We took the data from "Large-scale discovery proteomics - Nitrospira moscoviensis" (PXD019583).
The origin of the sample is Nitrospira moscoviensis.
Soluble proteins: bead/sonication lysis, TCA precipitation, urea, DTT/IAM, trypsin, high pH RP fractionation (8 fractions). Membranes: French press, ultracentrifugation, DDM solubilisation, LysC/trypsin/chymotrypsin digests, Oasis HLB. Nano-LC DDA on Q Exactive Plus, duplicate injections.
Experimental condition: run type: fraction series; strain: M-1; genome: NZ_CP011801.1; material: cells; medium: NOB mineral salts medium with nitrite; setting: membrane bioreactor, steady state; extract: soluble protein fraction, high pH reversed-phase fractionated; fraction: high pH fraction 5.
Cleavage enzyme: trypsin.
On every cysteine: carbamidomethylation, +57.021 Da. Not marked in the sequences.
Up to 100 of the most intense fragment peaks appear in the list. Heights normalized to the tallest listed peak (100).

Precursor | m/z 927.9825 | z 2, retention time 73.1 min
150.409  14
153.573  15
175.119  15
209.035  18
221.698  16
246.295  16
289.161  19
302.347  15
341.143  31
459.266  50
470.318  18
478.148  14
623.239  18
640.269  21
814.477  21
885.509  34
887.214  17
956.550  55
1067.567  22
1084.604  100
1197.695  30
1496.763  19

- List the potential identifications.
  - ETQGNQIQAAELLGLNR, probability 99%

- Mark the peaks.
  y1 175.119, y2 289.161, b3-H2O 341.143, y4 459.266, b6-H2O 640.269, y7 814.477, y8 885.509, y9 956.550, y10 1084.604, y11 1197.695

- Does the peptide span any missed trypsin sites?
  The peptide contains none.